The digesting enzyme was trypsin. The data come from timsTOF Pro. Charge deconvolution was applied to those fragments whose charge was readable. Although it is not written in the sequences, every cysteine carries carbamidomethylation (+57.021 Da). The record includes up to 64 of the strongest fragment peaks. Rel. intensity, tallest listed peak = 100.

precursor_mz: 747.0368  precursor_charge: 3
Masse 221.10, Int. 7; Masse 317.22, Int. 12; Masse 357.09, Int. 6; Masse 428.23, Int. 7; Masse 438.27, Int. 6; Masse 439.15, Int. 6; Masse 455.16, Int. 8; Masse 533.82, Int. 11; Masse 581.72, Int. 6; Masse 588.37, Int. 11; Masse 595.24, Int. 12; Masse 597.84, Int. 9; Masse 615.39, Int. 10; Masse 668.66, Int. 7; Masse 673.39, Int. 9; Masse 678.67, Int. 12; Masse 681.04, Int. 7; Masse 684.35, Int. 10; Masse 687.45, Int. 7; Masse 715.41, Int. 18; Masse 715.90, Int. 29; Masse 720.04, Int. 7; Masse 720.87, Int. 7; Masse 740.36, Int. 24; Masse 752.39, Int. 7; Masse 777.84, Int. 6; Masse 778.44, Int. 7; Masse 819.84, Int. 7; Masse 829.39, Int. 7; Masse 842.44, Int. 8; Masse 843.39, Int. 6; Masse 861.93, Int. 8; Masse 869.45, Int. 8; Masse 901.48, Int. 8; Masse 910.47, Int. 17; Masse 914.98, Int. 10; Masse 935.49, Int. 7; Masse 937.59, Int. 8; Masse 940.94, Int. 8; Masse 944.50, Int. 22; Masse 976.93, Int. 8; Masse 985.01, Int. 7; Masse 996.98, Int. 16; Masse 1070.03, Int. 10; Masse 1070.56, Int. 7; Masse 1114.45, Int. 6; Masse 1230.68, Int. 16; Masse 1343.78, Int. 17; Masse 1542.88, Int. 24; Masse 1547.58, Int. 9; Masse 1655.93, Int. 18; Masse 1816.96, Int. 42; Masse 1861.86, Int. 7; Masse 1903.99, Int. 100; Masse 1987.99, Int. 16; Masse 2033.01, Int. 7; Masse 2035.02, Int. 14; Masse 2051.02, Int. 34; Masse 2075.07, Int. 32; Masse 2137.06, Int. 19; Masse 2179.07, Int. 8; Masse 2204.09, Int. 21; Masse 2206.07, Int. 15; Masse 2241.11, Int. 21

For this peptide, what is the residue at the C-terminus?
K = lysine.

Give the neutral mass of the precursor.
Computed: 2238.089 Da. Method: (m/z − 1.00728) × 3.

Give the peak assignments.
y5+ 588.37, y6+ +V 687.45, y8+ +HL 937.59, y9++ +E 533.82, y12++ +SLY 715.41, y13+ +L 1542.88, y15+ +CN 1816.96, y16+ +S 1903.99, y17+ +M[+15.9949] 2051.02, y17+++ 684.35, y17-H2O+ 2033.01, b16-NH3+ 1861.86

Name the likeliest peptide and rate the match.
  TSM[+15.9949]SCNLSLYEHLVNLLTK [99%]